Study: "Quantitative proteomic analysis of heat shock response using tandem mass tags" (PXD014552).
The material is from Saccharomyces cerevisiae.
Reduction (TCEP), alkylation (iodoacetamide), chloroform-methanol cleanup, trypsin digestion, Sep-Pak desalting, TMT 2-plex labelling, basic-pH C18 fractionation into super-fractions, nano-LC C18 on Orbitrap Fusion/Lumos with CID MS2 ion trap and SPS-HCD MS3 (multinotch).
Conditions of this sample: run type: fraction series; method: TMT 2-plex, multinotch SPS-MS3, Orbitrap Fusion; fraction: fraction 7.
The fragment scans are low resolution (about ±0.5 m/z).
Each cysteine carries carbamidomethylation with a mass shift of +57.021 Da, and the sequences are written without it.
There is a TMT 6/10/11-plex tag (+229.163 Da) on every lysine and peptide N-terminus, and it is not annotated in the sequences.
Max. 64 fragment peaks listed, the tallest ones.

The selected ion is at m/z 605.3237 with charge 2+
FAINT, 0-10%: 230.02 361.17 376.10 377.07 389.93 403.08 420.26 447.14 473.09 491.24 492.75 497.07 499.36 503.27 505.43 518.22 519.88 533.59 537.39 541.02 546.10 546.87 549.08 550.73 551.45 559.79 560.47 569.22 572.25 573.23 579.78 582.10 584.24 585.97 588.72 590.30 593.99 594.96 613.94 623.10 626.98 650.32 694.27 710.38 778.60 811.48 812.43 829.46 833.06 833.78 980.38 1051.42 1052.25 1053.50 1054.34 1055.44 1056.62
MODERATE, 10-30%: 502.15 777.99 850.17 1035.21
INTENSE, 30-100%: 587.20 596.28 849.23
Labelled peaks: y5 (559.79), parent-H2O++ (596.28), b3 (650.32), b5 (777.99), y7 (833.06), b6 (849.23), b6 isotope (850.17), b7 (1035.21)
Ranked matches:
* FCLGAAWR: 0.99
Mods: only the fixed ones | Monoisotopic mass: 1208.6327 Da | Error: +0.1 ppm | Protein match: Biotin synthase, mitochondrial (BIO2, P32451) | Position in protein: 142-149 | Taxon: Saccharomyces cerevisiae | Observed mass: 1208.633 Da | Order taken from the database: C2-L3, G4-A5